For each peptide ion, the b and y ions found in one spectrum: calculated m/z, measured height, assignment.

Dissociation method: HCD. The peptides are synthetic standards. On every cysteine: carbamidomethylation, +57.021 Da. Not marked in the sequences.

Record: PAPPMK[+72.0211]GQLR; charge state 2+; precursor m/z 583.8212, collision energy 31
169.097;0.106 b2
175.119;0.063 y1
266.150;0.008 b3
288.203;0.009 y2
402.723;0.008 y6^2
416.262;0.003 y3
451.250;0.194 y7^2
473.283;0.041 y4
499.776;1.000 y8^2
535.295;0.014 y9^2
673.399;0.044 y5
694.359;0.038 b6
804.440;0.056 y6
879.439;0.001 b8
901.492;0.155 y7
998.545;0.115 y8
1069.582;0.014 y9

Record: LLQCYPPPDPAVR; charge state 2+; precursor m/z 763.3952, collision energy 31
175.119;0.069 y1
227.175;0.056 b2
274.187;0.002 y2
327.682;0.006 y6^2
355.234;0.112 b3
376.208;0.049 y7^2
424.735;0.111 y8^2
442.277;0.634 y4
515.265;0.064 b4
557.304;0.001 y5
650.311;0.065 y11^2
654.357;0.031 y6
678.328;0.075 b5
751.410;0.169 y7
775.381;0.009 b6
848.462;1.000 y8
1011.526;0.093 y9
1171.556;0.108 y10
1299.615;0.027 y11

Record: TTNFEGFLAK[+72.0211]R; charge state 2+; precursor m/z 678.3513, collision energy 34
175.119;0.961 y1
203.103;0.174 b2
317.146;0.085 b3
446.272;0.207 y3
559.356;0.263 y4
706.425;0.146 y5
763.446;1.000 y6
892.489;0.693 y7
1039.557;0.447 y8
1153.600;0.392 y9

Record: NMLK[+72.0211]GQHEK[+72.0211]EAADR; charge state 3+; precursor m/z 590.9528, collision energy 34
175.119;0.622 y1
246.091;0.288 b2
290.146;0.057 y2
359.175;0.179 b3
361.183;0.079 y3
432.220;0.214 y4
514.244;0.430 y8^2
561.263;0.180 y5
578.273;0.026 y9^2
606.784;0.619 y10^2
706.842;1.000 y11^2
761.379;0.330 y6
763.384;0.711 y12^2
828.904;0.076 y13^2
890.421;0.428 y7
1027.480;0.351 y8
1155.539;0.034 y9
1212.560;0.308 y10

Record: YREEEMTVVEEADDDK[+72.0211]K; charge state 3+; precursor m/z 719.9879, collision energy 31
147.113;0.516 y1
347.229;0.675 y2
354.153;0.009 b5^2
419.674;0.035 b6^2
446.698;0.039 y7^2
449.214;0.050 b3
462.256;0.230 y3
470.197;0.227 b7^2
511.220;0.142 y8^2
519.732;0.087 b8^2
560.754;0.130 y9^2
569.266;0.070 b9^2
577.283;0.392 y4
578.257;0.121 b4
692.310;0.572 y5
698.308;0.011 b11^2
707.299;0.444 b5
763.347;0.597 y6
838.340;0.182 b6
892.389;0.583 y7
939.388;0.703 b7
1021.432;0.891 y8
1038.456;1.000 b8
1120.500;0.581 y9
1137.525;0.309 b9
1219.569;0.034 y10
1266.567;0.111 b10

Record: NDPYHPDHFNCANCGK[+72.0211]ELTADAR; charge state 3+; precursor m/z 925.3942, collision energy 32
175.119;0.198 y1
230.077;0.076 b2
246.156;1.000 y2
267.138;0.005 y5^2
327.130;0.285 b3
361.183;0.165 y3
420.170;0.026 b7^2
432.220;0.146 y4
516.770;0.032 y9^2
533.268;0.521 y5
562.233;0.051 b9^2
596.785;0.008 y10^2
619.255;0.085 b10^2
627.252;0.187 b5
646.352;0.335 y6
653.806;0.019 y11^2
775.394;0.348 y7
791.810;0.017 b13^2
826.362;0.005 y14^2
839.332;0.065 b7
968.425;0.014 y16^2
975.511;0.142 y8
976.391;0.049 b8
1025.939;0.075 y17^2
1032.532;0.230 y9
1121.458;0.869 b18^2
1123.459;0.029 b9
1207.500;0.095 b20^2
1330.566;0.039 y22^2
1651.716;0.010 y14

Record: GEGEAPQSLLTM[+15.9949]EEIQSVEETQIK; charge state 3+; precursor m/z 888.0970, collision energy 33
147.113;0.736 y1
187.071;0.755 b2
244.093;0.433 b3
260.197;0.425 y2
373.135;0.323 b4
388.255;0.238 y3
444.173;0.265 b5
489.303;0.509 y4
618.346;0.298 y5
669.284;0.199 b7
747.388;1.000 y6
846.457;0.338 y7
869.400;0.275 b9
933.489;0.914 y8
982.484;0.298 b10
1061.533;0.550 y18^2
1061.547;0.550 y9
1174.631;0.243 y10

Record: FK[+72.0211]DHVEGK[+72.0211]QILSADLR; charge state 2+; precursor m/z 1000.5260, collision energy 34
175.119;0.212 y1
288.203;1.000 y2
348.192;0.101 b2
403.230;0.061 y3
463.219;0.250 b3
474.267;0.030 y4
561.299;0.191 y5
600.278;0.414 b4
674.383;0.187 y6
699.346;0.253 b5
769.420;0.092 y13^2
787.467;0.120 y7
826.934;0.053 y14^2
828.389;0.163 b6
885.410;0.100 b7
915.526;0.168 y8
926.992;0.072 y15^2
1085.526;0.133 b8
1115.642;0.086 y9
1172.663;0.409 y10
1213.585;0.119 b9
1301.706;0.703 y11
1326.669;0.083 b10
1400.774;0.381 y12
1439.753;0.081 b11
1537.833;0.062 y13
1652.860;0.085 y14
1712.849;0.065 b14

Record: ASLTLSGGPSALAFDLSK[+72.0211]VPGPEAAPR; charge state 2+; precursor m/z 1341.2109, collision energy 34
159.076;0.028 b2
175.119;0.133 y1
272.172;0.117 y2
373.208;0.048 b4
414.246;0.089 y4
640.341;0.035 y6
794.416;1.000 y8
893.484;0.118 y9
1093.600;0.082 y10
1180.632;0.072 y11
1293.716;0.084 y12
1408.743;0.045 y13
1555.812;0.040 y14
1626.849;0.065 y15
1739.933;0.057 y16

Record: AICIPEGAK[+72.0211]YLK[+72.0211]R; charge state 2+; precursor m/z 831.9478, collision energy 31
175.119;0.093 y1
185.128;0.115 b2
375.235;0.020 y2
488.319;0.030 y3
555.296;0.006 b5
603.330;0.195 y9^2
644.834;0.013 b11^2
651.382;0.056 y4
739.887;0.003 y11^2
812.397;0.007 b8
851.499;0.014 y5
922.536;0.015 y6
979.557;0.096 y7
1108.600;0.015 y8
1205.652;1.000 y9
1318.737;0.043 y10

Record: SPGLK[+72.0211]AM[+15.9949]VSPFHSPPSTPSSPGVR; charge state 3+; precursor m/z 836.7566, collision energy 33
175.119;0.298 y1
185.092;0.154 b2
242.114;0.225 b3
355.198;0.066 b4
387.197;0.082 b7^2
428.262;0.047 y4
492.759;0.101 y10^2
541.285;0.747 y11^2
555.314;0.119 b5
653.331;0.055 y13^2
670.837;0.102 b12^2
699.378;0.229 y7
773.386;0.088 b7
775.392;0.054 y15^2
800.426;0.049 y8
872.455;0.075 b8
887.458;0.097 y9
941.959;0.049 y18^2
977.478;0.101 y19^2
984.511;0.300 y10
1077.536;0.110 y20^2
1081.564;1.000 y11
1168.596;0.416 y12
1203.608;0.065 b11
1305.655;0.058 y13
1549.776;0.051 y15

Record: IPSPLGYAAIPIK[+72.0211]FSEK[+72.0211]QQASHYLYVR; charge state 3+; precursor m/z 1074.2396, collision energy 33
175.119;1.000 y1
211.144;0.600 b2
274.187;0.302 y2
298.176;0.490 b3
437.251;0.482 y3
550.335;0.245 y4
713.398;0.319 y5
870.472;0.566 b9
937.489;0.478 y7
983.556;0.554 b10
1119.581;0.865 y17^2
1136.585;0.199 y9
1264.643;0.476 y10
1464.759;0.360 y11
1680.834;0.448 y13
1827.902;0.245 y14

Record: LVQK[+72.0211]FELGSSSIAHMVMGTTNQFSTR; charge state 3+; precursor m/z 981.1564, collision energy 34
175.119;0.560 y1
213.160;0.315 b2
341.218;0.381 b3
363.199;0.107 y3
510.267;0.100 y4
541.334;0.228 b4
752.369;0.209 y6
755.350;0.200 y13^2
954.464;0.156 y8
994.503;0.111 b18^2
1006.470;0.426 y19^2
1011.485;0.731 y9
1063.012;0.326 y20^2
1095.550;0.121 b20^2
1127.533;0.370 y21^2
1142.526;1.000 y10
1201.067;0.373 y22^2
1241.594;0.881 y11
1301.125;0.149 y23^2
1372.635;0.661 y12
1509.694;0.445 y13
1580.731;0.284 y14